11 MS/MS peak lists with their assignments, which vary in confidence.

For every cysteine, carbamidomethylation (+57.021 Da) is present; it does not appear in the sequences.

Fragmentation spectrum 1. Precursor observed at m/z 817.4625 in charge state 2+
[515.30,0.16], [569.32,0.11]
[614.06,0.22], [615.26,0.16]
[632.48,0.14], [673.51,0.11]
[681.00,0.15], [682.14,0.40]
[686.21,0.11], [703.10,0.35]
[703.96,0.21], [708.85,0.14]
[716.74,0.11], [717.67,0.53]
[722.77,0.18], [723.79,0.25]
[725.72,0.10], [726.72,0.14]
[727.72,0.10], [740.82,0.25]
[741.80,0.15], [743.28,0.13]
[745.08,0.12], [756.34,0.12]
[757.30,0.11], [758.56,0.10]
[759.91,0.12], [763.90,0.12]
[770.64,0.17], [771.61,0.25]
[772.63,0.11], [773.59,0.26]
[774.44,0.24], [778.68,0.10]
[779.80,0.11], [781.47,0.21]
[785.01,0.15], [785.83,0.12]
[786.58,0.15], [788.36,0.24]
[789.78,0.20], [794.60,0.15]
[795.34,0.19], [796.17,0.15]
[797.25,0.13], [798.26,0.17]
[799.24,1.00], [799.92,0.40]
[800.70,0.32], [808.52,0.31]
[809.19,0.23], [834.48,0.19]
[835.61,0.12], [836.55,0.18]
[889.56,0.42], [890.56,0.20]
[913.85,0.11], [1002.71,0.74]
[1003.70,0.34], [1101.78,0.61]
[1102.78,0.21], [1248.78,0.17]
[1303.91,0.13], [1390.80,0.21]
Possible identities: {"SIANFVIDTTKLSPK": 0.99}
Mods: none
Interpreted peaks:
515.30  b5-H2O
632.48  b6
673.51  y6
682.14  y12(2+)
717.67  y13(2+)
808.52  precursor-H2O(2+)
889.56  y8
890.56  y8+i
1002.71  y9
1003.70  y9+i
1101.78  y10
1102.78  y10+i
1248.78  y11
1303.91  b12
1390.80  b13

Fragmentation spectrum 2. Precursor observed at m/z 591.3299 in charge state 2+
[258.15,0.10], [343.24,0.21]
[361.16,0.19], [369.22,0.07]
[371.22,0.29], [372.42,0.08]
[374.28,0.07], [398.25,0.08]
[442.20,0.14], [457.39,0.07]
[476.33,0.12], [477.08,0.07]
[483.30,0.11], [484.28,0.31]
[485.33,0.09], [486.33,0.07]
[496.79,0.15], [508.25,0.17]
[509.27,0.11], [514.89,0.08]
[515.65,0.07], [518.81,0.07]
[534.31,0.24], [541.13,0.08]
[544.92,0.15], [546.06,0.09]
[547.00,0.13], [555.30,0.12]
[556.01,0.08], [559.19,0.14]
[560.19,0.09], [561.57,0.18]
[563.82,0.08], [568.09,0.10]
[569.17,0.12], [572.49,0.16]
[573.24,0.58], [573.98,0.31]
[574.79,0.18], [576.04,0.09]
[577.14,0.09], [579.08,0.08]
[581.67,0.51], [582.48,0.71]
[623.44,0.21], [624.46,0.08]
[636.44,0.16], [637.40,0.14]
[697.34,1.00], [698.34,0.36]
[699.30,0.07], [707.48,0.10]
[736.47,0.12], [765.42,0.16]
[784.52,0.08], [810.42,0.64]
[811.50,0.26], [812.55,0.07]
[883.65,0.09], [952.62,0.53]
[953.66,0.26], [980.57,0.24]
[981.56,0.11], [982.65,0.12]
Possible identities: {"TKSEIFSLTR": 0.99}
Mods: none
Interpreted peaks:
258.15  y2-H2O
371.22  y3-H2O
372.42  y3-H2O+i
476.33  y4
477.08  y8(2+)
559.19  b5
582.48  precursor-H2O(2+)
623.44  y5
624.46  y5+i
736.47  y6
952.62  y8
953.66  y8+i

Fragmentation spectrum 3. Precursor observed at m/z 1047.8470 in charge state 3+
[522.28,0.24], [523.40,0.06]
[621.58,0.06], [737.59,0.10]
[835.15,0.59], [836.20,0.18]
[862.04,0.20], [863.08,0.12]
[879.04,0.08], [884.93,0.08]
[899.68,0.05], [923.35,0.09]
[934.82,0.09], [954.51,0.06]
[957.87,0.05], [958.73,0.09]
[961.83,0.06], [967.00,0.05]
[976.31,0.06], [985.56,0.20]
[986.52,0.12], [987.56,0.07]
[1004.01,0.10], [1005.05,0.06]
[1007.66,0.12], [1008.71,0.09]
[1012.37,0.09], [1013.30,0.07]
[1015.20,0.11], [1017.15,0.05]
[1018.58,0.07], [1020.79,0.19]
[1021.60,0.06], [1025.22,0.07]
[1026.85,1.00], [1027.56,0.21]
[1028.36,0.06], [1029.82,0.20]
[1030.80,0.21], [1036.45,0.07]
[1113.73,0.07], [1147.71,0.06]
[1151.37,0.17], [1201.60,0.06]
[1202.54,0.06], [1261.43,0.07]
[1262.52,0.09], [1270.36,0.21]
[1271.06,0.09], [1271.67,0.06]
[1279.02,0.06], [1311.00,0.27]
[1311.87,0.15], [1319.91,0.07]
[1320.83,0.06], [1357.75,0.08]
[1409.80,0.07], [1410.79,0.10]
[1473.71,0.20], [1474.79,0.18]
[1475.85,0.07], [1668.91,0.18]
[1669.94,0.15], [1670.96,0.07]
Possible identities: {"LM(ox)DKVHTGDDVFVPTIDEKSNYVPSYR": 0.99}
Mods: oxidation on M2
Interpreted peaks:
522.28  y4
523.40  y4+i
737.59  b13(2+)
835.15  y14(2+)
985.56  y8
986.52  y8+i
1007.66  y17(2+)
1015.20  b18(2+)
1151.37  y20(2+)
1201.60  y21(2+)
1270.36  y22(2+)
1311.00  b23(2+) or y23-H2O(2+)
1319.91  y23(2+)
1357.75  y11
1473.71  b13
1474.79  b13+i
1668.91  y14
1669.94  y14+i

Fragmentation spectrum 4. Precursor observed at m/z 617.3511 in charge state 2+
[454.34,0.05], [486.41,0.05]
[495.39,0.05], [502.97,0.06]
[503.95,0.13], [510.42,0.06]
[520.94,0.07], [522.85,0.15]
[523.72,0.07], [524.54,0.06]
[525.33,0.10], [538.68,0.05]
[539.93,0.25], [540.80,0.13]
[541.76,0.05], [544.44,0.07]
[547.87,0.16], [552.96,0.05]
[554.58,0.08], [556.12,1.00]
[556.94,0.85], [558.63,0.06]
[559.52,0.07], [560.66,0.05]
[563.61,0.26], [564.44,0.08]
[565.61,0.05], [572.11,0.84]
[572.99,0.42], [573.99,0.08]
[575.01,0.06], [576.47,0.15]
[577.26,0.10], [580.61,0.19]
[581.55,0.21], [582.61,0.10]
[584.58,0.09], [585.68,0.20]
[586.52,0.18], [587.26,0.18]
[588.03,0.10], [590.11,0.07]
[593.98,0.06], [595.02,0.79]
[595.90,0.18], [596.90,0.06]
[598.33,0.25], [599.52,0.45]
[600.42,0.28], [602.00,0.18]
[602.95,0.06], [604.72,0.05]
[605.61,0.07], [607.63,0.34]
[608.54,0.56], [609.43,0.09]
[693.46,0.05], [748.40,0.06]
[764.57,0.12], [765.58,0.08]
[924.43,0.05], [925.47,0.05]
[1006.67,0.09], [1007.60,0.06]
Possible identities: {"NINKAINYGVK": 0.90}
Mods: none
Interpreted peaks:
503.95  y9(2+)
608.54  precursor-H2O(2+)
693.46  y6
764.57  y7
765.58  y7+i
1006.67  y9
1007.60  y9+i

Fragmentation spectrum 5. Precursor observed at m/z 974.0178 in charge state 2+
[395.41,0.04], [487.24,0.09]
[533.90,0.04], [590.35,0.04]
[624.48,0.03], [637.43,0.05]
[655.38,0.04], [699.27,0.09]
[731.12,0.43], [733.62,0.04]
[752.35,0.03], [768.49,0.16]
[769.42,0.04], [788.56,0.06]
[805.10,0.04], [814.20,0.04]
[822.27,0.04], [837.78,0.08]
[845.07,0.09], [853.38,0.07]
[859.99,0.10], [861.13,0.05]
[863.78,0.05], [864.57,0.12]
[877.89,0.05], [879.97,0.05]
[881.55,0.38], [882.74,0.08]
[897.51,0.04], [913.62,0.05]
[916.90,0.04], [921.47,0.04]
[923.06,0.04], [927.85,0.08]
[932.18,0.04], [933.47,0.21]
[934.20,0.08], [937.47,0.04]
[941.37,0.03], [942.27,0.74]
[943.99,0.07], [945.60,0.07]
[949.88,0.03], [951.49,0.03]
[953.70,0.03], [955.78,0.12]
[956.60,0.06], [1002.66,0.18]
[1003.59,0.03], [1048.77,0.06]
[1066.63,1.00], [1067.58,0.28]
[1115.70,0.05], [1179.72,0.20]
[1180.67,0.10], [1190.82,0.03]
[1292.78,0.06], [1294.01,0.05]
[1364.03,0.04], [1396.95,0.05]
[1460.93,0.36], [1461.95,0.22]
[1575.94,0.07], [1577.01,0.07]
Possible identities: {"SGNIDPALIPFIM(ox)EKTGK": 0.60, "SGNLDPALIPFIM(ox)EKTGK": 0.30}
Interpreted peaks for the leading candidate:
487.24  b5
533.90  y9(2+)
590.35  y10(2+)
637.43  b7-H2O
655.38  b7
731.12  y13(2+)
768.49  b8
769.42  b8+i
788.56  y14(2+)
845.07  y15(2+)
864.57  b9-NH3
881.55  b9
882.74  b9+i
951.49  y8-H2O
1048.77  y9-H2O
1066.63  y9
1067.58  y9+i
1179.72  y10
1180.67  y10+i
1292.78  y11
1460.93  y13
1461.95  y13+i
1575.94  y14
1577.01  y14+i

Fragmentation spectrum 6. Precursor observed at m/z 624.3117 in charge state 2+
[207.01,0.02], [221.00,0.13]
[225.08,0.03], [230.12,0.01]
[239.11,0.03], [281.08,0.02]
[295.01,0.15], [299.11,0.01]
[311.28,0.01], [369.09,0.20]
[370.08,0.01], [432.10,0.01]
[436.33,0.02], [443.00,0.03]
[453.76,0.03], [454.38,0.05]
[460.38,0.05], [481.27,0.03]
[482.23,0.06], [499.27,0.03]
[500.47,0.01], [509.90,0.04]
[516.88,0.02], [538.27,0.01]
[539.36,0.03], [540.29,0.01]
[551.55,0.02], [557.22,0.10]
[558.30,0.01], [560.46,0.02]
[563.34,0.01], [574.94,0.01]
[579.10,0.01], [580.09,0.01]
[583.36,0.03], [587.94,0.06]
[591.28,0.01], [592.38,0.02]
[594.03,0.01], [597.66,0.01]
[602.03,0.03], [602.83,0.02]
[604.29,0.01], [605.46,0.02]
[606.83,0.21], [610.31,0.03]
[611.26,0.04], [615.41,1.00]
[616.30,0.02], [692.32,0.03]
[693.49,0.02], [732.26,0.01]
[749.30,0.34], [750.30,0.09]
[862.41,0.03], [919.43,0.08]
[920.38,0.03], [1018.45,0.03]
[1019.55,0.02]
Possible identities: {"QTVGIGAGQM(ox)NR": 0.99}
Mods: oxidation on M10
Interpreted peaks:
369.09  b4-NH3
370.08  b4-NH3+i
460.38  y9(2+)
481.27  b5-H2O
482.23  b5-NH3
499.27  b5
500.47  b5+i
509.90  y10(2+)
539.36  b6-NH3
540.29  b6-NH3+i
560.46  y11(2+)
610.31  b7-NH3
615.41  precursor-H2O(2+)
692.32  y6
693.49  y6+i
749.30  y7
750.30  y7+i
862.41  y8
919.43  y9
920.38  y9+i
1018.45  y10
1019.55  y10+i

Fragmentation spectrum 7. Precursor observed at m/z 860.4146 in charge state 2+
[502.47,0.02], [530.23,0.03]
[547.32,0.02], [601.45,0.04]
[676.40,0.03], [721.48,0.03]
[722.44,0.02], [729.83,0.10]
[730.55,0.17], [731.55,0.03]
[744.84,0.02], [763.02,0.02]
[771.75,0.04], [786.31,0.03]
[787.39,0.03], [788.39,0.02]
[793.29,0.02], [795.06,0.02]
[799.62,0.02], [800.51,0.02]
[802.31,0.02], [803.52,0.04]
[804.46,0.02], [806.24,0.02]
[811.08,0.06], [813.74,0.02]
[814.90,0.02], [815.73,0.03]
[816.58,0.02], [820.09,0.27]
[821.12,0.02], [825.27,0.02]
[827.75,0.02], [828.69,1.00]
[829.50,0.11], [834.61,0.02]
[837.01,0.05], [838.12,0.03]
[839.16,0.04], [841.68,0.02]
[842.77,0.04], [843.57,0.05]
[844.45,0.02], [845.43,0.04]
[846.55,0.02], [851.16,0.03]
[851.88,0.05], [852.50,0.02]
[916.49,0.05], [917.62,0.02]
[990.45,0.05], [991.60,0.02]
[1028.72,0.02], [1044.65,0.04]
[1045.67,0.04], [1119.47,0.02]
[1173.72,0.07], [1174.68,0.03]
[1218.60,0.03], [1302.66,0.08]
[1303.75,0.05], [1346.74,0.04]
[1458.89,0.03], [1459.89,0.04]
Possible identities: {"NM(ox)GVEEQADEVQKVK": 0.99}
Mods: oxidation on M2
Interpreted peaks:
502.47  y4
530.23  b5-NH3
601.45  y5
676.40  b6
729.83  y13(2+)
730.55  y6
731.55  y6+i
786.31  b7-H2O
803.52  y14(2+)
828.69  y7-NH3
829.50  y7-NH3+i
845.43  y7
846.55  y7+i
916.49  y8
917.62  y8+i
990.45  b9
991.60  b9+i
1044.65  y9
1119.47  b10
1173.72  y10
1174.68  y10+i
1218.60  b11
1302.66  y11
1303.75  y11+i
1346.74  b12
1458.89  y13

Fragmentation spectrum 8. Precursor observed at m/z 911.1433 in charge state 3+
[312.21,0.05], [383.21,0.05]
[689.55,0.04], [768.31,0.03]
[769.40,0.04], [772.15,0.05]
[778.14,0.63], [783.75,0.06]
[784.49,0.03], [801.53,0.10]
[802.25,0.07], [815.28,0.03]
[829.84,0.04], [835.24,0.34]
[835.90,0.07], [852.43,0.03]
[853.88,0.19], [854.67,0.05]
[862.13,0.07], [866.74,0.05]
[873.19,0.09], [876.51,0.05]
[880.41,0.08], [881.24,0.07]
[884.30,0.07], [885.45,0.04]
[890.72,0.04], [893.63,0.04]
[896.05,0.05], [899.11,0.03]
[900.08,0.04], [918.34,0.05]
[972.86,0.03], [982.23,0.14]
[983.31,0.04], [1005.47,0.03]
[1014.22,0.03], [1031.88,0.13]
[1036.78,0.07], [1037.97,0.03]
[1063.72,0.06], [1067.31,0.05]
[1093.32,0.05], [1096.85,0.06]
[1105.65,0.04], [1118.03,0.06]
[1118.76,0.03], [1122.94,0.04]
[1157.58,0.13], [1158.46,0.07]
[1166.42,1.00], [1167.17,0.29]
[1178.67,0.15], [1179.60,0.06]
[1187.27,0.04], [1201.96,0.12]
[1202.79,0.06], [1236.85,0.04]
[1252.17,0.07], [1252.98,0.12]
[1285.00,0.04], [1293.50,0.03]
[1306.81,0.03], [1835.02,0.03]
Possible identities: {"DLTAPTAVKPTTSAAKDYNYTYVIK": 0.99}
Mods: none
Interpreted peaks:
383.21  b4-H2O
689.55  y11(2+)
801.53  y22(3+)
835.24  b17(2+) or y23(3+)
873.19  y24(3+)
880.41  b9-NH3
982.23  y17(2+)
1031.88  y18(2+)
1063.72  y8
1067.31  y19(2+)
1105.65  b21(2+)
1157.58  y21-NH3(2+) or y21-H2O(2+)
1166.42  y21(2+)
1178.67  y9
1179.60  y9+i
1187.27  b22(2+)
1201.96  y22(2+)
1236.85  b23(2+)
1252.17  y23(2+)
1306.81  y10
1835.02  y16

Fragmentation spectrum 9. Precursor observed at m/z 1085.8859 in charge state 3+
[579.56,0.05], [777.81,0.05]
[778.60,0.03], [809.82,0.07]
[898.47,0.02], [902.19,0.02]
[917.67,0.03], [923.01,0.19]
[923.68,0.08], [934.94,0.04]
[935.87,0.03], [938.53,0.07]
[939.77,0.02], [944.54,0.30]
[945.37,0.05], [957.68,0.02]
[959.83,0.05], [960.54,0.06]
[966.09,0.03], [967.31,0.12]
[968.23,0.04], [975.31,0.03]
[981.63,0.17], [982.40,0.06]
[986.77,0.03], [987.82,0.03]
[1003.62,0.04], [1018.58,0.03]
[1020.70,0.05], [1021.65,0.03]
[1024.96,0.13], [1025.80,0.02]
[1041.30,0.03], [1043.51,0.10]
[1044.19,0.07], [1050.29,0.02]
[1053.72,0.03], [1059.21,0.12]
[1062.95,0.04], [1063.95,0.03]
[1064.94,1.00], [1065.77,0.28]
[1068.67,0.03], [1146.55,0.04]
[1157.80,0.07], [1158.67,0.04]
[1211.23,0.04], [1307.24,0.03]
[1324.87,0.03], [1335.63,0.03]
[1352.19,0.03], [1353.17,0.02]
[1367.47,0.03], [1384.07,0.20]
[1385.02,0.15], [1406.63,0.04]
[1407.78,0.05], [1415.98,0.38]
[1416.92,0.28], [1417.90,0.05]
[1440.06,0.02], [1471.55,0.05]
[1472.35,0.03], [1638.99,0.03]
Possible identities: {"AIIQPGGSIKDQDSIDM(ox)ANKHGIAM(ox)VVTGTR": 0.90}
Mods: oxidation on M17 and oxidation on M25
Interpreted peaks:
923.68  y17(2+)
944.54  y27(3+)
967.31  y18(2+)
1020.70  y10
1021.65  y10+i
1024.96  y19(2+) or y29(3+)
1157.80  y11
1158.67  y11+i
1415.98  y27(2+)
1638.99  b16

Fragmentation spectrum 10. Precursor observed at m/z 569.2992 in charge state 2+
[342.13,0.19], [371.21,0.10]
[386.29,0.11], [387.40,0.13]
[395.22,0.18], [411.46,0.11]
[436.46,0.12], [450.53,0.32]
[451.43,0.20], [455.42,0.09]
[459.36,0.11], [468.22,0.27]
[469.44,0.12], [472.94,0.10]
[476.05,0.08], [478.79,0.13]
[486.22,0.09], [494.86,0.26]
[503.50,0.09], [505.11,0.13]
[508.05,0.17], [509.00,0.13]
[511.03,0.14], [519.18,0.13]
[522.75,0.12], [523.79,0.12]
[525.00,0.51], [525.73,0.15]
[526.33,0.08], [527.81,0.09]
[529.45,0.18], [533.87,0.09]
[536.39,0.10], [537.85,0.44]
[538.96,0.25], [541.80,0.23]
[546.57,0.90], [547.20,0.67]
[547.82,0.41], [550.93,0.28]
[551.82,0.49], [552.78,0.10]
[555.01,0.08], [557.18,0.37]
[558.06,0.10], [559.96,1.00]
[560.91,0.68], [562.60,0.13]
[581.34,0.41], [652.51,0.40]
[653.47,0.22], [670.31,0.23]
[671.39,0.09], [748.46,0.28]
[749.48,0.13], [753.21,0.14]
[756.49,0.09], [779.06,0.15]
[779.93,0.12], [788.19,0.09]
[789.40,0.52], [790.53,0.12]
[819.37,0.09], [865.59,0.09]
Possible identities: {"GYQHAIGHVR": 0.99}
Mods: none
Interpreted peaks:
459.36  y8(2+)
468.22  y4
486.22  b4
557.18  b5
558.06  b5+i
559.96  precursor-H2O(2+)
581.34  y5
652.51  y6
653.47  y6+i
670.31  b6
671.39  b6+i
789.40  y7
790.53  y7+i

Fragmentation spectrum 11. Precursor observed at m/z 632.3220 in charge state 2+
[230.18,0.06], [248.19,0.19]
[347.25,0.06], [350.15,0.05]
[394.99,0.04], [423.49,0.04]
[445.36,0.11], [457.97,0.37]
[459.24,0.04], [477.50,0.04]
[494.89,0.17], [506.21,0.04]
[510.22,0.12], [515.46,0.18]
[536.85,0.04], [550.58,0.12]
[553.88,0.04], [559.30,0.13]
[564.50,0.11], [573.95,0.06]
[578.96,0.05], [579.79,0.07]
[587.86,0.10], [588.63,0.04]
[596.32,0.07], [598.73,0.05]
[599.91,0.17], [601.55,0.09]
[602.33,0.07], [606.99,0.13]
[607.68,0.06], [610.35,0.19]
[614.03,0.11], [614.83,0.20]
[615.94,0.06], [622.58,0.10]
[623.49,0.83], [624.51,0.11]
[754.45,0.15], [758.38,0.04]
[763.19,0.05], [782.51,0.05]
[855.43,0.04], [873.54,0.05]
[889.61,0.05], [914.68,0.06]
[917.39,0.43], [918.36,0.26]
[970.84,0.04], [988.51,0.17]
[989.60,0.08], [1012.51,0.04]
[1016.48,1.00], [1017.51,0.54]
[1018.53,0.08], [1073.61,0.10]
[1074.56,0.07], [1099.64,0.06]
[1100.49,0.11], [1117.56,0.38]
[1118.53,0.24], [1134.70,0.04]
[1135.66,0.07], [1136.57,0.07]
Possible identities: {"YADRTFYVTK": 0.99}
Mods: none
Interpreted peaks:
230.18  y2-H2O
248.19  y2
347.25  y3
350.15  b3
457.97  y7(2+)
506.21  b4
510.22  y4
515.46  y8(2+)
559.30  b9(2+)
623.49  precursor-H2O(2+)
754.45  b6
758.38  y6
914.68  y7
917.39  b7
918.36  b7+i
988.51  a8
1012.51  y8-NH3
1016.48  b8
1017.51  b8+i
1099.64  b9-H2O
1100.49  y9 or b9-NH3
1117.56  b9
1118.53  b9+i

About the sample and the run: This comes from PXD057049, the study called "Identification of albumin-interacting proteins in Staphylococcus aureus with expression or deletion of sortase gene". The specimen is from Staphylococcus aureus. The sample: genotype: srtA deletion; treatment: albumin bait; extract: albumin pull-down. For digestion, trypsin was used. Spectra were recorded on LTQ Orbitrap Elite using CID fragmentation. Fragment m/z values are accurate only to about 0.5.